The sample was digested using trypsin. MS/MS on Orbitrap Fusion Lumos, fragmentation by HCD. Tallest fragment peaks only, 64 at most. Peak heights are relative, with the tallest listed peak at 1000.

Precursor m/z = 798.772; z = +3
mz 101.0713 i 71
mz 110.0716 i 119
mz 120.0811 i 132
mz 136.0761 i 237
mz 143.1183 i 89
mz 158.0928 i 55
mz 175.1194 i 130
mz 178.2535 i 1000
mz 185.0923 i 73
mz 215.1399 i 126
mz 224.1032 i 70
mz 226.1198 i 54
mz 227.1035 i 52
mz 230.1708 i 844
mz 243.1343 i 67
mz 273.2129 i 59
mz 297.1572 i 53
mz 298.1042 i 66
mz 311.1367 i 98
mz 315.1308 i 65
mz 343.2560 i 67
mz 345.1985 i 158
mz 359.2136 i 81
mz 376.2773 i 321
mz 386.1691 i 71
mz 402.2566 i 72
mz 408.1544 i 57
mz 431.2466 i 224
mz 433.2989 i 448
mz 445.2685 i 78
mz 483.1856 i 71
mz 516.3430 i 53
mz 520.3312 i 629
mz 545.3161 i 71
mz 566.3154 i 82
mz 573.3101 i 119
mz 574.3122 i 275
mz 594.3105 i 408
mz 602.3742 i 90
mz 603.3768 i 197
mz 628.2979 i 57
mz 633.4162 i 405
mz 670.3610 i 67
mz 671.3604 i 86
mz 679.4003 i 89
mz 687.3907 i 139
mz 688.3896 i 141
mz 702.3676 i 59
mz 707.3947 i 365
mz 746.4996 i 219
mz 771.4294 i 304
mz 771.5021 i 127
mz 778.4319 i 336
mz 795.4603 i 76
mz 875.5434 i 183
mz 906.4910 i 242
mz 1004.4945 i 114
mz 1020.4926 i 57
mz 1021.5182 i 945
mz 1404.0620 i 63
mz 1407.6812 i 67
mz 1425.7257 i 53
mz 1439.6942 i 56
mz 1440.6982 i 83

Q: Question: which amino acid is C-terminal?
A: Lysine, i.e. K.

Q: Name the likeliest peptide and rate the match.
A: (+229.16)-NSYLAQDPSGSGIEILSGK(+229.16)
Match probability: 99%
Other contenders: nothing close

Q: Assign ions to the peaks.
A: 1021.5182 b7 | 230.1708 whole tag | 520.3312 y3 | 433.2989 y2 | 594.3105 b3 | 633.4162 y4 | 707.3947 b4 | 778.4319 b5 | 376.2773 y1 | 906.4910 b6 | 136.0761 immonium Y | 431.2466 b2 | 746.4996 y5 | 875.5434 y6 | 215.1399 internal IE-CO | 1004.4945 b7-NH3 | 679.4003 a4 | 566.3154 a3 | 185.0923 internal PS | 101.0713 immonium Q | 386.1691 internal PSGSG | 243.1343 internal IE | 315.1308 internal AQD

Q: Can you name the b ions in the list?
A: b2, b3, b4, b5, b6 and b7.

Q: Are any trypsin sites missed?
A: No site was missed.

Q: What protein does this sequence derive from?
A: DNA polymerase III subunit delta (Dhaf_4316, B8FUQ1), residues 39 to 57.